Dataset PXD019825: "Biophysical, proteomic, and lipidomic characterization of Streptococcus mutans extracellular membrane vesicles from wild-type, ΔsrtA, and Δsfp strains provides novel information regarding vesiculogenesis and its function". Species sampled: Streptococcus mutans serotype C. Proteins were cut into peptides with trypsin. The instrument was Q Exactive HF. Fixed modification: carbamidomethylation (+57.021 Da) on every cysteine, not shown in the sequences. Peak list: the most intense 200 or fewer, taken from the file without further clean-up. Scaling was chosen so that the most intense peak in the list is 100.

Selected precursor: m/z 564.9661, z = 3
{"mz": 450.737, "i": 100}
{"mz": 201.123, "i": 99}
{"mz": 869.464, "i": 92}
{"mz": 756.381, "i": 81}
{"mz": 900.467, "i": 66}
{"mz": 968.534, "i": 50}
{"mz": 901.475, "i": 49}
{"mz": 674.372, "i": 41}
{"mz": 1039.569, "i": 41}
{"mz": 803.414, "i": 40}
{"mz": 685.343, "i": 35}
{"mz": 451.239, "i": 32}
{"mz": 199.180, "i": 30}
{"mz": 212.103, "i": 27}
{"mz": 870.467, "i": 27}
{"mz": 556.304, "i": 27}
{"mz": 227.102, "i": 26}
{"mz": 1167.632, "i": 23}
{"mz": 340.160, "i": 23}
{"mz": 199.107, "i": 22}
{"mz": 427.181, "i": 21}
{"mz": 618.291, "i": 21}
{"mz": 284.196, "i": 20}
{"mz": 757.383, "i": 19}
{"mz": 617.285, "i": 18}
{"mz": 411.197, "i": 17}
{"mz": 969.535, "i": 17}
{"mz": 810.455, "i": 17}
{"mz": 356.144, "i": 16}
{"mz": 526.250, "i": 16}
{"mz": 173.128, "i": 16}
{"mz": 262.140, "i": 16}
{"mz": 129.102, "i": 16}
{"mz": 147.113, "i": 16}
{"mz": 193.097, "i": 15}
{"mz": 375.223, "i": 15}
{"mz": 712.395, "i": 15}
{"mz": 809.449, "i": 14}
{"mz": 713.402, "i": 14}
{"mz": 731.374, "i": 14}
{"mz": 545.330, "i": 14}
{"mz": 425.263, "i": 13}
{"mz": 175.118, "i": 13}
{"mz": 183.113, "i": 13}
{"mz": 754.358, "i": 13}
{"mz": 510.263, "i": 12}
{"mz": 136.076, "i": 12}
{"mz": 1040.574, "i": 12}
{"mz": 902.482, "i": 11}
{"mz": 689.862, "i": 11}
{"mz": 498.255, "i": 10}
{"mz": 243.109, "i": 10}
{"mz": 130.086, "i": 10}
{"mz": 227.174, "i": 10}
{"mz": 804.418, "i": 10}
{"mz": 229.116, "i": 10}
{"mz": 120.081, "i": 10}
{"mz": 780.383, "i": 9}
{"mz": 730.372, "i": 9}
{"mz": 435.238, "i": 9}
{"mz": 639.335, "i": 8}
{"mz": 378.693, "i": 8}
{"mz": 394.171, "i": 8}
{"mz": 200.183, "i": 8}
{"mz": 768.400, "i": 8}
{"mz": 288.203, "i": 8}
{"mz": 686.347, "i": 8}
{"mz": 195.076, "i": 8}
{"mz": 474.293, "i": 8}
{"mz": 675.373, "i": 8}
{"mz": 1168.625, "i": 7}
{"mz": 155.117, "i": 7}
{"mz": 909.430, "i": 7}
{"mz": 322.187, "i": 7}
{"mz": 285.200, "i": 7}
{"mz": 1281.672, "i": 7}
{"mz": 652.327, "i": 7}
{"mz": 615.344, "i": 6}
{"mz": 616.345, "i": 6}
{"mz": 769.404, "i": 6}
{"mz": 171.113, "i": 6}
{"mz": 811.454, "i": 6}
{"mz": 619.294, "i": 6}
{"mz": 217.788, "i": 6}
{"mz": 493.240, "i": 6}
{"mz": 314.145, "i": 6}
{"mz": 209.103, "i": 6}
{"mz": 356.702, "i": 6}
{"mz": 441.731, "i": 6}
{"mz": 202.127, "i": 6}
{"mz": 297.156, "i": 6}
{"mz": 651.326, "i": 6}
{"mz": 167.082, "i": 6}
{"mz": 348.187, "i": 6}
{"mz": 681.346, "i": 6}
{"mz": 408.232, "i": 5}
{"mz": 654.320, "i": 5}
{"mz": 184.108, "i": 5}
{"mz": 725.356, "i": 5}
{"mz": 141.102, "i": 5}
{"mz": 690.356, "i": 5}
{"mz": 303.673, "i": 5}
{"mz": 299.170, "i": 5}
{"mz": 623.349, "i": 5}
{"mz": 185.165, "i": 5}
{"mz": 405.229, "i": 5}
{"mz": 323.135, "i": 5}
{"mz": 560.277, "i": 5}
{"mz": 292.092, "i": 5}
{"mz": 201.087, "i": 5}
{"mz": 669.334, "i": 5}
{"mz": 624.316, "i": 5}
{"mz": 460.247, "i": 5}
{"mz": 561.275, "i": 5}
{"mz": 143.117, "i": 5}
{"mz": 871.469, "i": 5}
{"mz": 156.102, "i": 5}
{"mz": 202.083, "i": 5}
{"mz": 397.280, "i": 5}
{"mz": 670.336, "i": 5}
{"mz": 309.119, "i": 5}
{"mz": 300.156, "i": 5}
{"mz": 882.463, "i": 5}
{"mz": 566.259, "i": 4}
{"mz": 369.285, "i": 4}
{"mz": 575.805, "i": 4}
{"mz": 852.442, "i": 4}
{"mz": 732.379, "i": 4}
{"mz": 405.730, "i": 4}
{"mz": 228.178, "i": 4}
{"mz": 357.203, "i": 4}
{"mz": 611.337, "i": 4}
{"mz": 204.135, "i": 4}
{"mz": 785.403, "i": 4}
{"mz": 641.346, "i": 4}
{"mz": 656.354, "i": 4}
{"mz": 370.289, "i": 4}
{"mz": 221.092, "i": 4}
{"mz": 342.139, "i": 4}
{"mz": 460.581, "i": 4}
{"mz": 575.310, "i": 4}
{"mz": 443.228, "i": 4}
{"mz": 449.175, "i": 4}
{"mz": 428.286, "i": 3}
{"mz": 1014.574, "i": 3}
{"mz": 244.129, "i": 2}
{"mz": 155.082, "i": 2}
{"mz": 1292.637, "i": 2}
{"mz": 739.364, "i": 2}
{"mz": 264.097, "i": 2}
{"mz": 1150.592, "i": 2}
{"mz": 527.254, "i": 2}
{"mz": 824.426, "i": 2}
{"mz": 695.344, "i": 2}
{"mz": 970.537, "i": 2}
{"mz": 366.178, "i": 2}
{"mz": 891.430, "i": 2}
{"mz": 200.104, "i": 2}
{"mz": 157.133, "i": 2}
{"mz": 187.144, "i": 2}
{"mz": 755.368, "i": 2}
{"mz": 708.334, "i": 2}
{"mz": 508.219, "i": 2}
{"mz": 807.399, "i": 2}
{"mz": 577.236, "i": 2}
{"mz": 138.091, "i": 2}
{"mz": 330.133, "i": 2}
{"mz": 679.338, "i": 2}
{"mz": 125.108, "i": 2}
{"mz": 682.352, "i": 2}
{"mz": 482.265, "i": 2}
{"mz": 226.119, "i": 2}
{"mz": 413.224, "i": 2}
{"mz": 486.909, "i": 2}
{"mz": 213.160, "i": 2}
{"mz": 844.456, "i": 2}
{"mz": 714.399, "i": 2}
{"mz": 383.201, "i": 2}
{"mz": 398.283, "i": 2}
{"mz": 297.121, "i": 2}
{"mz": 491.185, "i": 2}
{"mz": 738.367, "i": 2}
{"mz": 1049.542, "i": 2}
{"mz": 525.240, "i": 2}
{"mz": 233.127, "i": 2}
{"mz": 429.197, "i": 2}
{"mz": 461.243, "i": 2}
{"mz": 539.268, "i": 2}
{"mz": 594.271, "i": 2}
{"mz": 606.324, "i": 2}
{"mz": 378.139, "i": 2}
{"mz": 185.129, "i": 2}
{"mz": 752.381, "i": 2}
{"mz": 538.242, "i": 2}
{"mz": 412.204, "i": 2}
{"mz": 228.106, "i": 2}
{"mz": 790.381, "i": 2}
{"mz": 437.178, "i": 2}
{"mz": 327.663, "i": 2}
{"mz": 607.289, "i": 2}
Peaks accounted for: y1 175.118 | y2 288.203 | y3 425.263 | y4 556.304 | y5 685.343 | y6 756.381 | y6^2 378.693 | y7 869.464 | y7^2 435.238 | y8 968.534 | y9 1039.569 | y10 1167.632 | y11 1281.672 | y11^2 641.346 | y12^2 689.862 | y12^3 460.247 | b2 201.123 | b6 654.320 | b7 725.356 | b8 824.426 | y3-17 408.232 | y6-18 738.367 | y7-17 852.442 | y10-17 1150.592 | y10-18^2 575.310 | y10-17^2 575.805 | y12-17^2 681.346 | b2-18 183.113 | b3-18 297.156 | b7-17 708.334 | b8-17 807.399 | a2 173.128 | int AVI 284.196 | int QAV 299.170 | int NQA 314.145 | int PNQ 340.160 | int PNQA 411.197 | int PNQAV 510.263 | int PNQAVI 623.349 | b2 iso1 202.127 | int AVI iso1 285.200 | int PNQA iso1 412.204 | y12^3 iso1 460.581 | y5 iso1 686.347 | y6 iso1 757.383 | y7 iso1 870.467 | y7 iso2 871.469 | y8 iso1 969.535 | y8 iso2 970.537 | y9 iso1 1040.574 | y10 iso1 1168.625
Suggested sequence: LSNPNQAVIAEMHIR, probability 0.99
Chemical formula: C72H121N23O22S
Mass error: -0.7 ppm
Share of listed intensity explained: 39%
Backbone bonds with an ion: 13 of 14
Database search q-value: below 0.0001
Taxon: Streptococcus mutans
Probable co-eluting peptide: DLPEEAVLDK (2+, m/z 564.79): y1 147.113 | b2 229.116 | y2 262.140 | y3 375.223 | y4 474.293 | y5 545.330 | y6 674.372 | b7 754.358 | y7 803.414 | y8 900.467